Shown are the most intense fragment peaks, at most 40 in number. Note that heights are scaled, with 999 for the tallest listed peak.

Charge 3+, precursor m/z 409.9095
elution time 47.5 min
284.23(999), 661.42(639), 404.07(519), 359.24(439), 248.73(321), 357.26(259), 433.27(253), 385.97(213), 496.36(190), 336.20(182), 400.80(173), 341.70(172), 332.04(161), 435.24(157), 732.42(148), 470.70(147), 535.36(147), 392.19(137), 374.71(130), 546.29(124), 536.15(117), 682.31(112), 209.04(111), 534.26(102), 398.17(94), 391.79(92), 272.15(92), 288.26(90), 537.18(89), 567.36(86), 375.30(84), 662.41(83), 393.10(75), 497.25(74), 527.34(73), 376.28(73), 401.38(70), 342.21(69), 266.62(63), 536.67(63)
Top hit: (tmtpro)-AGIDAHALR
Match confidence: 0.99
Alternatives: n/a
Modifications: a TMTpro tag on the N-terminus
Elemental formula: C47[13C]7H91N15[15N]2O15
Precursor mass error: +0.9 ppm
Backbone bonds with an ion: 8 of 8
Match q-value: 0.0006
Source protein: Malonyl CoA-acyl carrier protein transacylase (KY5_7335, A0A291QLL4)
Taxon: Streptomyces formicae
Measured neutral mass: 1226.707 Da
Stretches of unproven order: none
Peak identities: y4++ at 248.73, y5++ at 284.23, y2 at 288.26, y6++ at 341.70, y3 at 359.24, b1 at 376.28, y7++ at 398.17, parent-H2O+++ at 404.07, b2 at 433.27, b6++ at 435.24, b7++ at 470.70, y4 at 496.36, y4 isotope at 497.25, b8++ at 527.34, b3 at 546.29, y5 at 567.36, b4 at 661.42, b4 isotope at 662.41, y6 at 682.31, b5 at 732.42

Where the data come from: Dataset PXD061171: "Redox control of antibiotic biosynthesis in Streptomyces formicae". Biological source: Streptomyces formicae. Conditions of this sample: material: whole-cell biomass; medium: SFM agar; time: 5 days growth. The proteins were cleaved with trypsin. MS2 spectra: CID, acquired on Orbitrap Eclipse. Fragment masses are of low resolution, good to about 0.5 m/z.